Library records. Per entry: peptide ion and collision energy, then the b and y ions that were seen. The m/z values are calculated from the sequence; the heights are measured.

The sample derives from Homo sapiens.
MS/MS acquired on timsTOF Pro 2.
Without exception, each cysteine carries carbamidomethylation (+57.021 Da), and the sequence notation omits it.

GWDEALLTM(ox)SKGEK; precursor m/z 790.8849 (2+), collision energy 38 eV
244.108=0.38 (b2)
359.135=0.37 (b3)
488.178=0.86 (b4)
548.304=0.74 (y5)
559.215=0.43 (b5)
672.299=0.52 (b6)
695.339=0.38 (y6)
785.383=0.23 (b7)
796.387=1.00 (y7)
886.430=0.37 (b8)
909.471=0.93 (y8)
1022.555=0.74 (y9)
1033.466=0.17 (b9)
1093.592=0.31 (y10)
1222.635=0.39 (y11)
1248.593=0.08 (b11)

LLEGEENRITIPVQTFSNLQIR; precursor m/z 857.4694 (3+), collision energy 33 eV
227.175=0.09 (b2)
288.203=0.06 (y2)
356.218=0.04 (b3)
413.239=0.07 (b4)
416.262=0.13 (y3)
439.248=0.16 (y7^2+)
489.772=0.11 (y8^2+)
527.780=0.08 (b9^2+)
529.346=0.06 (y4)
542.282=0.09 (b5)
553.801=0.07 (y9^2+)
578.304=0.25 (b10^2+)
634.846=0.39 (b11^2+)
643.389=0.12 (y5)
651.862=1.00 (y11^2+)
671.325=0.07 (b6)
683.372=0.05 (b12^2+)
708.404=0.16 (y12^2+)
730.421=0.10 (y6)
732.906=0.05 (b13^2+)
758.928=0.06 (y13^2+)
796.936=0.17 (b14^2+)
847.460=0.12 (b15^2+)
877.489=0.14 (y7)
893.520=0.07 (y15^2+)
920.994=0.09 (b16^2+)
941.469=0.06 (b8)
950.542=0.04 (y16^2+)
964.510=0.17 (b17^2+)
978.537=0.18 (y8)
1015.063=0.19 (y17^2+)
1021.531=0.07 (b18^2+)
1054.553=0.09 (b9)
1078.073=0.09 (b19^2+)
1079.584=0.08 (y18^2+)
1106.595=0.09 (y9)
1108.095=0.03 (y19^2+)
1142.103=0.07 (b20^2+)
1155.600=0.12 (b10)
1172.616=0.07 (y20^2+)
1198.645=0.07 (b21^2+)
1205.664=0.03 (y10)
1229.158=0.04 (y21^2+)
1268.684=0.23 (b11)
1302.716=0.17 (y11)
1464.806=0.03 (b13)
1516.848=0.06 (y13)

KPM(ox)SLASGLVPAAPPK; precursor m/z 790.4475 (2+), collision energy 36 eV
244.166=0.68 (y2)
341.218=0.51 (y3)
644.344=1.00 (b6)
731.376=0.43 (b7)
1000.550=0.28 (b10)

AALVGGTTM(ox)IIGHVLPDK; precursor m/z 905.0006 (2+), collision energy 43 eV
256.166=0.51 (b3)
355.234=0.56 (b4)
359.193=0.72 (y3)
469.277=0.64 (b6)
472.277=0.75 (y4)
570.325=0.11 (b7)
571.345=0.62 (y5)
671.372=0.69 (b8)
765.425=1.00 (y7)
818.408=0.42 (b9)
878.509=0.53 (y8)
931.492=0.44 (b10)
991.594=0.58 (y9)
1044.576=0.12 (b11)
1239.677=0.57 (y11)
1337.725=0.47 (b14)
1397.746=0.40 (y13)
1450.809=0.36 (b15)
1454.767=0.60 (y14)
1553.836=0.28 (y15)

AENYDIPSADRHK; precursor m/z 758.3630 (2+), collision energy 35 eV
555.300=0.08 (y4)
593.220=1.00 (b5)
626.337=0.39 (y5)
706.304=0.30 (b6)
713.369=0.36 (y6)
810.422=0.57 (y7)
923.506=0.24 (y8)
1038.533=0.34 (y9)
1232.554=0.18 (b11)
1315.639=0.26 (y11)

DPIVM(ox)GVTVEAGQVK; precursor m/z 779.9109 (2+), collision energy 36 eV
326.171=1.00 (b3)
425.239=0.33 (b4)
431.261=0.60 (y4)
502.298=0.42 (y5)
572.275=0.39 (b5)
629.296=0.24 (b6)
631.341=0.59 (y6)
728.365=0.27 (b7)
730.409=0.49 (y7)
829.412=0.28 (b8)
831.457=0.34 (y8)
928.481=0.32 (b9)
930.525=0.18 (y9)
987.547=0.78 (y10)
1128.561=0.52 (b11)
1134.582=0.57 (y11)
1233.651=0.14 (y12)

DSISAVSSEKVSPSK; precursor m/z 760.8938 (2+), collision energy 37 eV
203.066=0.68 (b2)
316.150=0.31 (b3)
331.198=0.65 (y3)
403.182=0.24 (b4)
418.230=0.37 (y4)
517.298=1.00 (y5)
573.288=0.34 (b6)
645.393=0.18 (y6)
774.436=0.35 (y7)
861.468=0.39 (y8)
948.500=0.85 (y9)
1047.568=0.40 (y10)
1103.558=0.39 (b11)
1118.605=0.34 (y11)
1190.590=0.33 (b12)
1205.637=0.46 (y12)

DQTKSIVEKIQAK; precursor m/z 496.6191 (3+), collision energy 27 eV
244.093=0.67 (b2)
459.293=0.59 (y4)
473.235=0.70 (b4)
560.267=0.26 (b5)
587.388=0.25 (y5)
622.882=0.64 (y11^2+)
635.854=0.66 (b11^2+)
671.372=0.54 (b12^2+)
673.352=0.75 (b6)
716.430=1.00 (y6)
772.420=0.58 (b7)
815.499=0.46 (y7)
901.463=0.59 (b8)
928.583=0.32 (y8)

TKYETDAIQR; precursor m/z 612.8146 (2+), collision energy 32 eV
230.150=0.18 (b2)
303.178=0.20 (y2)
393.213=0.56 (b3)
416.262=0.08 (y3)
487.299=0.20 (y4)
522.256=0.13 (b4)
602.326=0.39 (y5)
623.304=0.11 (b5)
703.373=0.95 (y6)
738.330=0.17 (b6)
809.368=0.02 (b7)
832.416=0.99 (y7)
922.452=0.08 (b8)
995.479=1.00 (y8)
1050.510=0.11 (b9)
1123.574=0.04 (y9)